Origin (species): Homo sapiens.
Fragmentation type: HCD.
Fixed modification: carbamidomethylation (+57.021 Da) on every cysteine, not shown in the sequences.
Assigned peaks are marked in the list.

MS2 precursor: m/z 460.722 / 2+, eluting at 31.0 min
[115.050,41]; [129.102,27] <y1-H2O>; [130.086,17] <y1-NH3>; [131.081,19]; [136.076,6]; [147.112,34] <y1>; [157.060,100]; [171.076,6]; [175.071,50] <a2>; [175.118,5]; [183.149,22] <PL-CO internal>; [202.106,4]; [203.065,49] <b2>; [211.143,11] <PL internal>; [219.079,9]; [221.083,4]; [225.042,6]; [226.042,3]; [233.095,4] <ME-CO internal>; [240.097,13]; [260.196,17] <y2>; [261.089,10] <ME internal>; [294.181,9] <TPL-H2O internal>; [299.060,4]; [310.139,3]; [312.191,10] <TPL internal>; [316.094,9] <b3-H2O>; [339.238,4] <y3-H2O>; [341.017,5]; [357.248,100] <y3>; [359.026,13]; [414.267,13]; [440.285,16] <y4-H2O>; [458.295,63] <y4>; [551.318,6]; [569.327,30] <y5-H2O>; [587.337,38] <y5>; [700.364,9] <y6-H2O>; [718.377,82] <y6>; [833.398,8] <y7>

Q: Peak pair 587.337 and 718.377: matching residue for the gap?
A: The distance between the peaks is 131.040, which fits the residue mass of methionine (M), 131.040.

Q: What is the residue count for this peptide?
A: Residues: 8.

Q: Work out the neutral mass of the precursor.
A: 919.429 Da. Working: subtract the proton mass 1.00728 from the m/z, then multiply by 2.

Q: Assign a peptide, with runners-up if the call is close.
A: SDMETPLK
Posterior probability: 0.99

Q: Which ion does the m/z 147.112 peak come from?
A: The annotation at m/z 147.112 is y1, which stands for the last residue (K), charge 1+.